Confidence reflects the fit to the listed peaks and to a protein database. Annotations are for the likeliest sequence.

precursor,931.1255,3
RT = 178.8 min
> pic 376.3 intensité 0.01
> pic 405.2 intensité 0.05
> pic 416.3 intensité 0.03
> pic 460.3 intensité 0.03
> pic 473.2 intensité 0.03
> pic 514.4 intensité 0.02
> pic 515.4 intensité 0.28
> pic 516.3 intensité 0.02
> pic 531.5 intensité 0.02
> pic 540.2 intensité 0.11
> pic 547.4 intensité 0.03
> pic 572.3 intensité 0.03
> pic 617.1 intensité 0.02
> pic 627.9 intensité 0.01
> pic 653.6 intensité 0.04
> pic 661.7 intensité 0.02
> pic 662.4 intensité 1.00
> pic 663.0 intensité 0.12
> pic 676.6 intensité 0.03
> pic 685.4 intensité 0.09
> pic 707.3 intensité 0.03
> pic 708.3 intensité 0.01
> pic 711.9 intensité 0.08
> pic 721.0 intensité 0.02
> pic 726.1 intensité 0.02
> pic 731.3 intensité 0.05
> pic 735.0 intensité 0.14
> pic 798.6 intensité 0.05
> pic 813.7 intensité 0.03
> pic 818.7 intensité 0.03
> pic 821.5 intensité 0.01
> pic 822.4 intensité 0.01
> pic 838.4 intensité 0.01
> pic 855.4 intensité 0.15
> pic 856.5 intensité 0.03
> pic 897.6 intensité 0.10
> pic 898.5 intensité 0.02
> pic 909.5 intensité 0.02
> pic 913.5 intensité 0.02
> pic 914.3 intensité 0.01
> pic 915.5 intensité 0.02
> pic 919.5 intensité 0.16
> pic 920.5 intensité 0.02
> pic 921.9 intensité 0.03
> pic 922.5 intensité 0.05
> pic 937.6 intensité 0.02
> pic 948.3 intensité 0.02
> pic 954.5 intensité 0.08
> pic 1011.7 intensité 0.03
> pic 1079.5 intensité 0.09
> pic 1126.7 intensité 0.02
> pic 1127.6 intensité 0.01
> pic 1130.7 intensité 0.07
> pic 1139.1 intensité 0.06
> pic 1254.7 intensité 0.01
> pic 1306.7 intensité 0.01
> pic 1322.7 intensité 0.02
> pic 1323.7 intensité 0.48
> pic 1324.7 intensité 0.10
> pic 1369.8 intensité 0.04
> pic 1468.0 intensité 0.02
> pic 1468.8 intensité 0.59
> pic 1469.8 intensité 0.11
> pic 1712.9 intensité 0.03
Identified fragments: 376.3 (y1+ +K(+229.16)); 547.4 (y3+ +GN); 707.3 (y4+ +C(+57.02)); 919.5 (y6+ +PD); 460.3 (y6++); 1079.5 (y7+ +C(+57.02)); 540.2 (y7++); 1323.7 (y9+ +PF); 662.4 (y9++); 711.9 (y10++ +V); 1139.1 (y17++); 416.3 (b2+ +(+229.16)-SV); 515.4 (b3+ +V); 798.6 (b5+ +PW); 897.6 (b6+ +V); 1011.7 (b7+ +N); 1126.7 (b8+ +D); 1254.7 (b9+ +Q); 1369.8 (b10+ +D); 685.4 (b10++); 1468.8 (b11+ +V); 735.0 (b11++); 1712.9 (b13+ +PF); 676.6 (b10-H2O++); 726.1 (b11-H2O++); 516.3 (b3+ isotope); 708.3 (y4+ isotope); 898.5 (b6+ isotope); 920.5 (y6+ isotope); 1127.6 (b8+ isotope); 1324.7 (y9+ isotope); 1469.8 (b11+ isotope)
Likeliest peptide: (+229.16)-SVVPWVNDQDVPFC(+57.02)PDC(+57.02)GNK(+229.16) - 0.99
PTMs: a TMT 6/10/11-plex tag on the N-terminus, carbamidomethylation on C14, carbamidomethylation on C17 and a TMT 6/10/11-plex tag on K20 | Molecular formula: C117[13C]8H189N29[15N]2O37S2 | Precursor error: +1.3 ppm | Share of listed intensity explained: 78% | Backbone bonds with an ion: 14 of 19 | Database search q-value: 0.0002 | Organism: Homo sapiens | Measured neutral mass: 2790.355 Da | Order taken from the database: S1-V2, P4-W5, P12-F13, P15-D16, G18-N19

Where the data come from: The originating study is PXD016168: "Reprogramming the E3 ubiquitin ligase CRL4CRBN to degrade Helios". Sample from Homo sapiens. Conditions of this sample: run type: fraction series; strain: Jurkat; material: cells; health: T-cell acute lymphoblastic leukemia cell line; time: 4 hours; tmt channels: vehicle (DMSO) x3, ALV1 1 µM, ALV2 1 µM; fraction: 24. Proteolysis was carried out with trypsin. For these measurements the instrument was Orbitrap Fusion Lumos and fragmentation was done by CID. Low-resolution MS/MS; allow 0.5 m/z on fragment masses.